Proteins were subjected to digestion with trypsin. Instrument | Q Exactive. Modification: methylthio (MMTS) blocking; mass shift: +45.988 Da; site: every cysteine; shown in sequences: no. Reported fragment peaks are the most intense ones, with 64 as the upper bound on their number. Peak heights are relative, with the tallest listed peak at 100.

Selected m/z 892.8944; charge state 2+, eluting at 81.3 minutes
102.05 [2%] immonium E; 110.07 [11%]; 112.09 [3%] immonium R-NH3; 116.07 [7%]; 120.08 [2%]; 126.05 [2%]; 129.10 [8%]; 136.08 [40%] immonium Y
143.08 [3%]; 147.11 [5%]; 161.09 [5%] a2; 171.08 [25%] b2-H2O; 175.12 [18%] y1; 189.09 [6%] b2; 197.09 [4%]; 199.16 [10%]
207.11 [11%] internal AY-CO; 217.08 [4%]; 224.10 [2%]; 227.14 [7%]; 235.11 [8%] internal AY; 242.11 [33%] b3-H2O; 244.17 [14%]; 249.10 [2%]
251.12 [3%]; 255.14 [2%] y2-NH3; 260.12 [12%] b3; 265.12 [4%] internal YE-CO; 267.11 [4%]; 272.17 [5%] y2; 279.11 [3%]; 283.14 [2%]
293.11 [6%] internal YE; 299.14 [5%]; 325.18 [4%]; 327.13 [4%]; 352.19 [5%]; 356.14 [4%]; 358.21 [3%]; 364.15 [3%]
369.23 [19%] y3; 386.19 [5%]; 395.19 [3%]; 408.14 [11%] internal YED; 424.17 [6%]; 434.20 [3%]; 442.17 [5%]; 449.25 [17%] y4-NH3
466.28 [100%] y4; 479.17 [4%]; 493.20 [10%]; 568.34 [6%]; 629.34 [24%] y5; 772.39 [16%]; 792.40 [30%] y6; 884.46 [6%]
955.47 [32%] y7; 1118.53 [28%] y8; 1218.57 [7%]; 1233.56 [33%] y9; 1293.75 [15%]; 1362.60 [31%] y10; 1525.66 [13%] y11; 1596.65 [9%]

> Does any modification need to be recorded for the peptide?
None to report.

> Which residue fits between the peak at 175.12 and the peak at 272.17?
The spacing comes out at 97.05. That corresponds to proline (P), residue mass 97.05.

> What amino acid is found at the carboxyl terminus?
Arginine [R].

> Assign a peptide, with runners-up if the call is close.
STAYEDYYYYPPPR
Match probability: 99%
Runners-up: none

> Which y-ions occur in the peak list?
y1, y2, y3, y4, y5, y6, y7, y8, y9, y10 and y11.